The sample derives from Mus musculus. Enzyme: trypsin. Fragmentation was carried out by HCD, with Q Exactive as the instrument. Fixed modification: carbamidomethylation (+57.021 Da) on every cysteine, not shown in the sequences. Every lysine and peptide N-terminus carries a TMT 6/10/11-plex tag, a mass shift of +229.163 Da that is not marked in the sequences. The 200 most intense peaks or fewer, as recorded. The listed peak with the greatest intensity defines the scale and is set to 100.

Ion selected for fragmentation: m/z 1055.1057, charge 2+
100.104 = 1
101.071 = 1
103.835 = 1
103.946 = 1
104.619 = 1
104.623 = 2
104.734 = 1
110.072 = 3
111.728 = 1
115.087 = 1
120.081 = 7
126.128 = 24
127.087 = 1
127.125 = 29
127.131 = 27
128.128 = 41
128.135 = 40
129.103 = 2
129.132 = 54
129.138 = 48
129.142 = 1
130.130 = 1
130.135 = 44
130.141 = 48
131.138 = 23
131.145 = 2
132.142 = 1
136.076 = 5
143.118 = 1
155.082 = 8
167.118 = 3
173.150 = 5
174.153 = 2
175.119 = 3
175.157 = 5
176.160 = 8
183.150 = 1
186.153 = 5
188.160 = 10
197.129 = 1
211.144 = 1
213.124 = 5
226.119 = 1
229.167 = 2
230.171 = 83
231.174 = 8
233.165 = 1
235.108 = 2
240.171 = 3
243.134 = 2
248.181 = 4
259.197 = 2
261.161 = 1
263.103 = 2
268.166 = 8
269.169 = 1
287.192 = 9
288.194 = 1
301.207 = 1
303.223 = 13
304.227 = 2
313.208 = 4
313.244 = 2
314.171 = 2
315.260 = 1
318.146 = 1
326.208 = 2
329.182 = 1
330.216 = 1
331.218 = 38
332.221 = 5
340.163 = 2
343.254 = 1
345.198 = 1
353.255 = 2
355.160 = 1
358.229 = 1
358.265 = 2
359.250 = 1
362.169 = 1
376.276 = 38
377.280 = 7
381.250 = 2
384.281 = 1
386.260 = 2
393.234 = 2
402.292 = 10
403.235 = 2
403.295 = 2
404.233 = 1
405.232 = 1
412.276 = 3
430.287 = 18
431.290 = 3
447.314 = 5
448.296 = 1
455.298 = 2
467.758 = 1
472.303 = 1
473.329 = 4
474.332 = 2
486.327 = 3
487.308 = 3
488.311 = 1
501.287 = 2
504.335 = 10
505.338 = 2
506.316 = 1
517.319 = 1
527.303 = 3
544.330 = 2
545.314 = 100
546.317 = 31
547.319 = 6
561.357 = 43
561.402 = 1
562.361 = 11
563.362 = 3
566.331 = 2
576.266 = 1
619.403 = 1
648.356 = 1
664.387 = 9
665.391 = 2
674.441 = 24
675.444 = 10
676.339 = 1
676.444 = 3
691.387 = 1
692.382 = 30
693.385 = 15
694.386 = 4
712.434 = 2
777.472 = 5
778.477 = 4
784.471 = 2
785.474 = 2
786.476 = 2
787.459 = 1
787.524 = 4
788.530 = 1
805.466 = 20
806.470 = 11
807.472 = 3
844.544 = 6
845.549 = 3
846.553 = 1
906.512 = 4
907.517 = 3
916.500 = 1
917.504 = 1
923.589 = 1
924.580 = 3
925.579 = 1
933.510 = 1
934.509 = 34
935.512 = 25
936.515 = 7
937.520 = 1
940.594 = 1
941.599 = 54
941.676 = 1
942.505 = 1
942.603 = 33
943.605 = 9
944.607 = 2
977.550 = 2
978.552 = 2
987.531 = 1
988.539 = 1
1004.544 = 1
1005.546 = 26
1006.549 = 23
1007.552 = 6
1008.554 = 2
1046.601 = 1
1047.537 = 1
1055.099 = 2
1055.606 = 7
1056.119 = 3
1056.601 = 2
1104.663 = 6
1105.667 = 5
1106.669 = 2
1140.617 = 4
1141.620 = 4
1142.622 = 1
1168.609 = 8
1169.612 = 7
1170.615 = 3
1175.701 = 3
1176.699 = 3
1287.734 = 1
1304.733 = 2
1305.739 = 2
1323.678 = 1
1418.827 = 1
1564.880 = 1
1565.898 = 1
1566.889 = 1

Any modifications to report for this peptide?
None to report.

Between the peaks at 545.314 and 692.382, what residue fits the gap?
The interval measures 147.068 and matches phenylalanine (F), residue mass 147.068.

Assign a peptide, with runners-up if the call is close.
{"TVDFLEAYPGILGQK": "secure"}

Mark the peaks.
y1 376.28, y2 504.34, y3 561.36, y4 674.44, y5 787.52, y6 844.54, y7 941.60, y8 1104.66, y9 1175.70, y10 1304.73, b1 331.22, b2 430.29, b3 545.31, b4 692.38, b5 805.47, b6 934.51, b7 1005.55, b8 1168.61, y1-H2O 358.27, y1-NH3 359.25, y2-H2O 486.33, y2-NH3 487.31, y3-NH3 544.33, y7-NH3 924.58, b2-H2O 412.28, b3-H2O 527.30, b5-H2O 787.46, b6-H2O 916.50, b7-H2O 987.53, a1 303.22, a2 402.29, a3 517.32, a4 664.39, a5 777.47, a6 906.51, a7 977.55, a8 1140.62, parent++ 1055.10, internal-PG-CO 127.09, internal-PG 155.08, internal-FL-CO 233.17, internal-AY 235.11, internal-LE 243.13, internal-FL 261.16, internal-DF 263.10, internal-PGI 268.17, internal-LEA 314.17, internal-YPG 318.15, internal-VDF 362.17, internal-PGIL 381.25, internal-PGILGQ 566.33, imm. Q 101.07, imm. F 120.08, imm. Y 136.08, intact tag 230.17, reporter ion 126.13, reporter ion 127.13, reporter ion 127.13, reporter ion 128.13, reporter ion 128.14, reporter ion 129.13, reporter ion 129.14, reporter ion 129.14, reporter ion 130.13, reporter ion 130.14, reporter ion 130.14, reporter ion 131.14, reporter ion 131.15, reporter ion isotope 132.14, intact tag isotope 231.17, internal-PGI isotope 269.17, a1 isotope 304.23, b1 isotope 332.22, y1 isotope 377.28, a2 isotope 403.30, b2 isotope 431.29, y2-NH3 isotope 488.31, y2 isotope 505.34, b3 isotope 546.32, b3 2nd isotope 547.32, y3 isotope 562.36, y3 2nd isotope 563.36, a4 isotope 665.39, y4 isotope 675.44, y4 2nd isotope 676.44, b4 isotope 693.39, b4 2nd isotope 694.39, a5 isotope 778.48, y5 isotope 788.53, b5 isotope 806.47, b5 2nd isotope 807.47, y6 isotope 845.55, y6 2nd isotope 846.55, a6 isotope 907.52, y7-NH3 isotope 925.58, b6 isotope 935.51, b6 2nd isotope 936.52, b6 3rd isotope 937.52, y7 isotope 942.60, y7 2nd isotope 943.61, y7 3rd isotope 944.61, a7 isotope 978.55, b7-H2O isotope 988.54, b7 isotope 1006.55, b7 2nd isotope 1007.55, b7 3rd isotope 1008.55, y8 isotope 1105.67, y8 2nd isotope 1106.67, a8 isotope 1141.62, a8 2nd isotope 1142.62, b8 isotope 1169.61, b8 2nd isotope 1170.62, y9 isotope 1176.70, y10 isotope 1305.74

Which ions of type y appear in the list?
y1, y2, y3, y4, y5, y6, y7, y8, y9 and y10.